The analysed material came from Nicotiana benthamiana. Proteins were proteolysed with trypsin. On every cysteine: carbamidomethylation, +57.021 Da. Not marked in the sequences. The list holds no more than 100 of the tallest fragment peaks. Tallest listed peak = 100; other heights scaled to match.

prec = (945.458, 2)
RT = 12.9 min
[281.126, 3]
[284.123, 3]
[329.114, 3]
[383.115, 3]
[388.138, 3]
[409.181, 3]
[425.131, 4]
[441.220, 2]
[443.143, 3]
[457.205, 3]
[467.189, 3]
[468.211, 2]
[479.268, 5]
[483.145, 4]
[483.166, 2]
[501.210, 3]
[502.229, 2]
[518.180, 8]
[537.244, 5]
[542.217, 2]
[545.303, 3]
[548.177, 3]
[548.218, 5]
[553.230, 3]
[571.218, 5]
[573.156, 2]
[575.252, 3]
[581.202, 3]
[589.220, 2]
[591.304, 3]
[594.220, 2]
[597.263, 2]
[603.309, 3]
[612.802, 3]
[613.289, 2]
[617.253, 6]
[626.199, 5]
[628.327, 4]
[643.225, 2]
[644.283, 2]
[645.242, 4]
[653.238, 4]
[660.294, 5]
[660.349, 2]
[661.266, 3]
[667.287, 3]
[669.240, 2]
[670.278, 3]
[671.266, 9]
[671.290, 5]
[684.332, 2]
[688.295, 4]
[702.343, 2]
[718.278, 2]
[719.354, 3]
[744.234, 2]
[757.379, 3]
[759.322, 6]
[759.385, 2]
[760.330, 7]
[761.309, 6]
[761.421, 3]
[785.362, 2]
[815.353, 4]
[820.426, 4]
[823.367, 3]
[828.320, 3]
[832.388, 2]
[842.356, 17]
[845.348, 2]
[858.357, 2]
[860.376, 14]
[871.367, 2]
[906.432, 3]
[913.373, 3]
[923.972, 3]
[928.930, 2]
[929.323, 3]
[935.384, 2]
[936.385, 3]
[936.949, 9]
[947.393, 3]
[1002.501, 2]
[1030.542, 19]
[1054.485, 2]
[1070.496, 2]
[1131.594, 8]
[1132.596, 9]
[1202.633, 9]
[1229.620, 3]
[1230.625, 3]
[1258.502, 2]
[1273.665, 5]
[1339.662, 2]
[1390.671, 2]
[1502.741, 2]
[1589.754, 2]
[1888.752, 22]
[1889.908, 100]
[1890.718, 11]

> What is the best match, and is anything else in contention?
VGGSSNDAATPITQSEEVK 0.99

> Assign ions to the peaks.
502.229 = b6, 591.304 = y5, 617.253 = b7, 628.327 = y12-H2O²⁺, 660.294 = a8, 670.278 = b8-H2O, 671.266 = b8-NH3, 688.295 = b8, 702.343 = y6-NH3, 719.354 = y6, 759.322 = b9, 842.356 = b10-H2O, 860.376 = b10, 936.949 = p-NH3²⁺, 1030.542 = y9, 1070.496 = b12, 1131.594 = y10, 1132.596 = y10 13C, 1202.633 = y11, 1273.665 = y12, 1502.741 = y14, 1589.754 = y15, 1889.908 = p

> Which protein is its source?
Biotin carboxyl carrier protein of acetyl-CoA carboxylase (LOC104211915, A0A1U7UYW6, Nicotiana sylvestris), residues 80 to 98; number of other genes with the same peptide: 2.

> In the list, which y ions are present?
y5, y6, y9, y10, y11, y12, y14 and y15.